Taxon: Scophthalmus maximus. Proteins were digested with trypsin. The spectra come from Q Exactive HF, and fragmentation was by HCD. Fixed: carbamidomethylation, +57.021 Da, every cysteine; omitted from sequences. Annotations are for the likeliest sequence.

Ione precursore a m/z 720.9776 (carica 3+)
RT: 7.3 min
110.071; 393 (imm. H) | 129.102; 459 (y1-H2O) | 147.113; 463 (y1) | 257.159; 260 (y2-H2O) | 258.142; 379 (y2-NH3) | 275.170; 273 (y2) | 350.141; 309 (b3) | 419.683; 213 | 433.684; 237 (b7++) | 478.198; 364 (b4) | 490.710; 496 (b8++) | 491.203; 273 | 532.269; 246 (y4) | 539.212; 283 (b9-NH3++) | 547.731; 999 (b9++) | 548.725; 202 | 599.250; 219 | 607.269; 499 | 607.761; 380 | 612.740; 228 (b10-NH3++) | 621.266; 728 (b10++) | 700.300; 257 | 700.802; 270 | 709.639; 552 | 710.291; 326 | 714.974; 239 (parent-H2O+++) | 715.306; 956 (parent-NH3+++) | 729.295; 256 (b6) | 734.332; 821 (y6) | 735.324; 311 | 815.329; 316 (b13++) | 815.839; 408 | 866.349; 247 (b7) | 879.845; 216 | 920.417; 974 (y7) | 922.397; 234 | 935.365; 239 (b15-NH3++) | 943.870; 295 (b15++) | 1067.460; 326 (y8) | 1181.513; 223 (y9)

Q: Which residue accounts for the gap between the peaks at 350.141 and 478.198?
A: The distance between the peaks is 128.057, which fits the residue mass of glutamine (Q), 128.059.

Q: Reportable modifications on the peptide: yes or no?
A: Yes: cyclisation to pyroglutamate on the N-terminus.

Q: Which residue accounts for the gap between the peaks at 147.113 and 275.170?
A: The gap amounts to 128.057; the matching residue is glutamine (Q) at residue mass 128.059.

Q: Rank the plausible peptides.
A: (-17.03)-QTHQHNHNNFWSDQEQK
Est. probability: 99%

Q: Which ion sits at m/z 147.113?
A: What appears at m/z 147.113 is y1, namely the last residue (K), charge 1+.

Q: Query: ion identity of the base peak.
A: m/z 547.731 corresponds to b9++, i.e. the first 9 residues (QTHQHNHNN), charge 2+.

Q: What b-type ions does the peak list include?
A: b3, b4, b6, b7, b8, b9, b10, b13 and b15.

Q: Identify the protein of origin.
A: Pre-B-cell leukemia transcription factor-interacting protein 1-like (pbxip1a, A0A8D2ZNY3), residues 702 to 718 (other genes whose proteins hold it: 2).